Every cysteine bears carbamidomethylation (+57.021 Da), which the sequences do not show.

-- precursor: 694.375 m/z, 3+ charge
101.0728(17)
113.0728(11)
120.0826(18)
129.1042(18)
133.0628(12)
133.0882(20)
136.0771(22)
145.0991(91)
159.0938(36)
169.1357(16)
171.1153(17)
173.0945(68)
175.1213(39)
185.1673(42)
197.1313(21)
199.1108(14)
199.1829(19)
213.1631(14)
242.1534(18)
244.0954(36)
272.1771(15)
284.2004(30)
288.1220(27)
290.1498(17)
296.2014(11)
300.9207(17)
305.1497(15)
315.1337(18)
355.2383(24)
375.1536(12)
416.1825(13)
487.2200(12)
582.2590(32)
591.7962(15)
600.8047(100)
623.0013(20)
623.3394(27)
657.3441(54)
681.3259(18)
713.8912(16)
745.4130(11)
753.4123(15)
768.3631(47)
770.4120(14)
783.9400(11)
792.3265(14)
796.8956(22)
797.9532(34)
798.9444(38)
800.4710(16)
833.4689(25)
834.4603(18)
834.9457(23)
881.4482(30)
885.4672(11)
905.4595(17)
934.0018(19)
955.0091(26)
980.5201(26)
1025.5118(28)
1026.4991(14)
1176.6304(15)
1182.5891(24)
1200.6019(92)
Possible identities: no confident match
Measured neutral mass: 2080.103 Da

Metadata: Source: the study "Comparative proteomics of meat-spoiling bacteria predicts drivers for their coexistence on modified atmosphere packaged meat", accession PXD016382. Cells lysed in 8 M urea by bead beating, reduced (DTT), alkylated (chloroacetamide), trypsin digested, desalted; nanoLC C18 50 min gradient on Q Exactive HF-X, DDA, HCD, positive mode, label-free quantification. Experimental condition: material: bacterial cells; medium: meat simulation medium; time: exponential growth phase. Proteins were digested with trypsin. Measured on Q Exactive HF-X (HCD).